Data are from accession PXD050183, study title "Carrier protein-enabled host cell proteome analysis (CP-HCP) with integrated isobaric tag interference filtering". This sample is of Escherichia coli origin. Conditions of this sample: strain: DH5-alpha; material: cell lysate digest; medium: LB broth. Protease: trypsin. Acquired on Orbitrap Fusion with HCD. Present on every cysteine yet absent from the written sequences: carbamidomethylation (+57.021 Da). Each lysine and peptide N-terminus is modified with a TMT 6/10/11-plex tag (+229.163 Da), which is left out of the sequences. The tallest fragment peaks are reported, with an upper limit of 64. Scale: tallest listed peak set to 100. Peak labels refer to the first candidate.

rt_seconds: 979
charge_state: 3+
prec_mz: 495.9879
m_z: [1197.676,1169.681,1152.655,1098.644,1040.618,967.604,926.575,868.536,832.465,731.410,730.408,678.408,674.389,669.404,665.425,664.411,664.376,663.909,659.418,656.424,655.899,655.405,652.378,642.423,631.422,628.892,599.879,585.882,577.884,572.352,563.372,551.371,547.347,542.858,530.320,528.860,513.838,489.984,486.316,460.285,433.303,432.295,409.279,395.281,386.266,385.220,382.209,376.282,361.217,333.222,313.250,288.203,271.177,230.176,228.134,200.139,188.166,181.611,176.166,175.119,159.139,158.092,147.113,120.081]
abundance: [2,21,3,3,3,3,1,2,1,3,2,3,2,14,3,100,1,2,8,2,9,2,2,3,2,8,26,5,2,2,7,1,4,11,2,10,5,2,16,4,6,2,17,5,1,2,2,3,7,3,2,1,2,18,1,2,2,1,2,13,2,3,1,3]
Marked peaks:
175.119,y1 +R
288.203,y2 +L
572.352,y5 +GIN
669.404,y6 +P
513.838,y7^2+ +K
563.372,y8^2+ +V
361.217,b1 +M
460.285,b2 +V
409.279,b3^2+ +K
486.316,b5^2+ +PG
542.858,b6^2+ +I
599.879,b7^2+ +N
656.424,b8^2+ +L
158.092,y1-NH3
271.177,y2-NH3
385.220,y3-NH3
652.378,y6-NH3
333.222,a1
432.295,a2
489.984,precursor-H2O^3+
Suggested sequence: MVKPGINLR (confidence 99%)
Modified residues: only the fixed ones
Chemical formula: C61[13C]8H122N16[15N]2O15S
Theoretical neutral mass: 1484.9267 Da
Precursor error: +10.2 ppm
Protein's organism: Escherichia coli